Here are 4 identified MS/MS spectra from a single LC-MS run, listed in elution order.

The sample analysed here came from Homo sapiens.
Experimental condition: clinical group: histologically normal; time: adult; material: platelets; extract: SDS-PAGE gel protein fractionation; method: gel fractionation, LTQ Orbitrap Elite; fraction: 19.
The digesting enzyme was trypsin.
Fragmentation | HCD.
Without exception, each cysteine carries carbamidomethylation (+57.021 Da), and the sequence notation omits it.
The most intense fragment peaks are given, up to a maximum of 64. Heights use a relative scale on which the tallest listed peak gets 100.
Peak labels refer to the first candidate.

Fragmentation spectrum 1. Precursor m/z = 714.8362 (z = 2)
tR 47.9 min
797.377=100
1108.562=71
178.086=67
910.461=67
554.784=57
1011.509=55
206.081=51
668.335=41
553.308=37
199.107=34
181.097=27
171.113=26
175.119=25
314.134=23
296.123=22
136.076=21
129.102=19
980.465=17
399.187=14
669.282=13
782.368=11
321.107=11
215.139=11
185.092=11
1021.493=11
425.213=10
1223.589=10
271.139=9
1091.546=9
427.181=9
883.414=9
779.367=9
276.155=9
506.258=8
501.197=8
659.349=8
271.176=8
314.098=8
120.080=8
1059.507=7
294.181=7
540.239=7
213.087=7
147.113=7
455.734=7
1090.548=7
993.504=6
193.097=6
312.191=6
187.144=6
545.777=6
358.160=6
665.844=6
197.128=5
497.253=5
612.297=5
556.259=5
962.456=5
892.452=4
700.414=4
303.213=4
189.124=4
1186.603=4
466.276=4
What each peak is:
- y1-H2O, 129.10
- Imm-Y, 136.08
- y1, 147.11
- int(PT-CO), 171.11
- a1, 178.09
- int(PT-H2O), 181.10
- int(DP-CO), 185.09
- int(TI-CO), 187.14
- int(TI-H2O), 197.13
- int(PT), 199.11
- b1, 206.08
- int(DP), 213.09
- int(TI), 215.14
- int(PTI-H2O), 294.18
- int(DPT-H2O), 296.12
- y2, 303.21
- int(PTI), 312.19
- int(DPT), 314.13
- b2, 321.11
- int(IED), 358.16
- y7^2+, 455.73
- y3, 466.28
- y8-H2O^2+, 497.25
- b4-H2O, 501.20
- y8^2+, 506.26
- y9-H2O^2+, 545.78
- y4, 553.31
- y9^2+, 554.78
- int(PTIED), 556.26
- y10^2+, 612.30
- y5, 668.34
- y6-H2O, 779.37
- y6, 797.38
- y7-H2O, 892.45
- y7, 910.46
- y8-H2O, 993.50
- y8, 1011.51
- y9-H2O, 1090.55
- y9, 1108.56
- y10, 1223.59
Candidates:
  [+42.0106]-YDPTIEDSYRK | 99%
Theoretical neutral mass: 1427.6569 Da; Explained intensity: 80%

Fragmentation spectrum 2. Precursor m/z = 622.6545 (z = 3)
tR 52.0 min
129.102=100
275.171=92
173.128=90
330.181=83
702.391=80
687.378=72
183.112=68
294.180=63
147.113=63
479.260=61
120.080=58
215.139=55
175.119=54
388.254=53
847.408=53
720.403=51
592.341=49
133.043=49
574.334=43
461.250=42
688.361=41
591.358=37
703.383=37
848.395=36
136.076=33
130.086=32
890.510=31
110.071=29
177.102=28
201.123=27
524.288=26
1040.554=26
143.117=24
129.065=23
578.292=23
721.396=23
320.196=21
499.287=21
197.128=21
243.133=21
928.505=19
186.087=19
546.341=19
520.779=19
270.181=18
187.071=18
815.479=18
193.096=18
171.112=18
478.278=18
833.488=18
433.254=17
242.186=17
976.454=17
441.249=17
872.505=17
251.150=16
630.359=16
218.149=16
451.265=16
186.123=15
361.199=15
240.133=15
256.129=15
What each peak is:
- Imm-H, 110.07
- int(GA), 129.07
- y1-H2O, 129.10
- y1-NH3, 130.09
- Imm-C(cam), 133.04
- int(IG-CO), 143.12
- y1, 147.11
- int(IG), 171.11
- int(GQ[+0.9840]), 187.07
- y2-NH3, 201.12
- a2, 215.14
- y2, 218.15
- b4^2+, 240.13
- b2, 243.13
- int(HI), 251.15
- y3, 275.17
- y4, 388.25
- a4, 451.27
- b4-H2O, 461.25
- int(VHIQ), 478.28
- b4, 479.26
- y5-NH3, 499.29
- b5-H2O, 574.33
- b5, 592.34
- y6, 630.36
- y7, 687.38
- b6-H2O, 702.39
- b6-NH3, 703.38
- b6, 720.40
- b7-H2O, 815.48
- b7, 833.49
- y8, 847.41
- b8-H2O, 872.51
- b8, 890.51
- y9, 976.45
Candidates:
  EIVHIQIGQ[+0.9840]CGNQIGAK | 85%
  EIVHIQIGQCGN[+0.9840]QIGAK | 10%
Theoretical neutral mass: 1864.9465 Da; Explained intensity: 58%; Protein match: Tubulin beta-1 chain (TUBB1, Q9H4B7); Residues: 3-19

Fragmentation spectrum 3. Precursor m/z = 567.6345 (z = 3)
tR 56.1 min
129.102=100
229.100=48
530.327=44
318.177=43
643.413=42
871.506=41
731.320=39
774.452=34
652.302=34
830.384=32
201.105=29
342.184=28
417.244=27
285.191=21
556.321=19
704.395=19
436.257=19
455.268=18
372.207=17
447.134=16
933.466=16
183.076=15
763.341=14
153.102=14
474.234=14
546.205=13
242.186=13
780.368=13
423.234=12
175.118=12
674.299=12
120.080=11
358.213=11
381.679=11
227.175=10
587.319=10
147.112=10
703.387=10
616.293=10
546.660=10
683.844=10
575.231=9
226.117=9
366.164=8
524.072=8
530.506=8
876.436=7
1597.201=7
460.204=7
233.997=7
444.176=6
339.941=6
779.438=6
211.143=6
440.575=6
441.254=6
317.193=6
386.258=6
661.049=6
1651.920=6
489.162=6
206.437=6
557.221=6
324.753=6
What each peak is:
- y1-H2O, 129.10
- y1, 147.11
- y3, 318.18
- int(PMI), 342.18
- int(MIL), 358.21
- b6^2+, 366.16
- y4, 417.24
- y8^2+, 436.26
- int(VPMI), 441.25
- int(PMIL), 455.27
- y5, 530.33
- b5, 616.29
- y6, 643.41
- b12-NH3^2+, 683.84
- b6, 731.32
- y7, 774.45
- b7, 830.38
- y8, 871.51
Candidates:
  [+43.0058]-VKDTEDVPMILVGNK | 99%
Theoretical neutral mass: 1699.8815 Da; Explained intensity: 49%; Protein match: Ras-related protein Rap-1A (RAP1A, P62834); Residues: 103-117

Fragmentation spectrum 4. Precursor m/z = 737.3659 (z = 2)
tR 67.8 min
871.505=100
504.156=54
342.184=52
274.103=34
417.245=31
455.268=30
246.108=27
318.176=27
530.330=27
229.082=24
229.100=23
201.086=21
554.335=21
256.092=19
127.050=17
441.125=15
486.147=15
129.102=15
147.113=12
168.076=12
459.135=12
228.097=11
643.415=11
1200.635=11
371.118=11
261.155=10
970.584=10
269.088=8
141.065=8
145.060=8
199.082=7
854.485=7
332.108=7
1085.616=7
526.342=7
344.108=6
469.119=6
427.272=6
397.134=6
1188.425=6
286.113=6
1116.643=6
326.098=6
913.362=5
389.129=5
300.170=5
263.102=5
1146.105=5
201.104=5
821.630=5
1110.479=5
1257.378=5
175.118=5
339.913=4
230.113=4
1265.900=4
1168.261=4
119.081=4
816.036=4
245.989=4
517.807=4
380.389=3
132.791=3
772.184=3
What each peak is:
- y1-H2O, 129.10
- y1, 147.11
- y2, 261.16
- y3, 318.18
- int(PMI), 342.18
- b3-H2O, 371.12
- b3, 389.13
- y4, 417.25
- int(PMIL), 455.27
- b4-H2O, 486.15
- b4, 504.16
- y5, 530.33
- int(PMILV), 554.34
- y6, 643.42
- y8-NH3, 854.49
- y8, 871.51
Candidates:
  [+43.0058]-DTEDVPMILVGNK | 99%
Theoretical neutral mass: 1472.7181 Da; Explained intensity: 50%; Protein match: Ras-related protein Rap-1A (RAP1A, P62834); Residues: 105-117